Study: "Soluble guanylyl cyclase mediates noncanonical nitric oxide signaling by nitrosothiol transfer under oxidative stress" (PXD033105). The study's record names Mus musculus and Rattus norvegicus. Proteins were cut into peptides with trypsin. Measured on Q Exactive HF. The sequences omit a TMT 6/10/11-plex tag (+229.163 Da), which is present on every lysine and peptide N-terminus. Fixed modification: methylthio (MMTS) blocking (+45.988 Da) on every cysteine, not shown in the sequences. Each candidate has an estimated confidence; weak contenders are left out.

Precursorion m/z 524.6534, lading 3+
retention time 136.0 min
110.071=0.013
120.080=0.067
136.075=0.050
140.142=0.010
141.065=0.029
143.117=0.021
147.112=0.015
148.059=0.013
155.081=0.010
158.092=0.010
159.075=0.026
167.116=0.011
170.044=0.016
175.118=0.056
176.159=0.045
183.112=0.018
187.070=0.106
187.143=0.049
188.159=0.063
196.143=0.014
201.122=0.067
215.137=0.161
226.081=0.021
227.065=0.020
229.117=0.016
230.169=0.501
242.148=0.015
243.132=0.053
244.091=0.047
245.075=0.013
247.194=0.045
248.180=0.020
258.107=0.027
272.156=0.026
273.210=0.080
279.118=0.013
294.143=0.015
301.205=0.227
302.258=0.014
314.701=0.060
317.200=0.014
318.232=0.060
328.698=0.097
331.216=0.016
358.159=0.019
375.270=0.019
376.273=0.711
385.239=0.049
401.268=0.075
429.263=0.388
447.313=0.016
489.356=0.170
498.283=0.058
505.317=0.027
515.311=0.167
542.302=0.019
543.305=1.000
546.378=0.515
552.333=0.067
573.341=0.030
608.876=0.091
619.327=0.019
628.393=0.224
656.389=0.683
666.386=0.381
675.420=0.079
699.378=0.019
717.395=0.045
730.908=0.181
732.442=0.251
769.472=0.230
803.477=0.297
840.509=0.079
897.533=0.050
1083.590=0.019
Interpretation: AQNLIAGEGLK
Probability: 0.99
Mods: only the fixed ones; Precursor mass error: -4.1 ppm; Explained intensity: 73%; Observed mass: 1570.938 Da
Fragment assignments: int GE-CO 159.075, int GE 187.070, int GEG-H2O 226.081, whole tag 230.169, int IAG 242.148, int GEG 244.091, int AGE 258.107, a1 273.210, b1 301.205, y1 376.273, a2 401.268, b2 429.263, y2 489.356, a3 515.311, b3 543.305, y3 546.378, a4 628.393, b4 656.389, y4 675.420, y5 732.442, b5 769.472, y6 803.477, b6 840.509, b7 897.533, b9 1083.590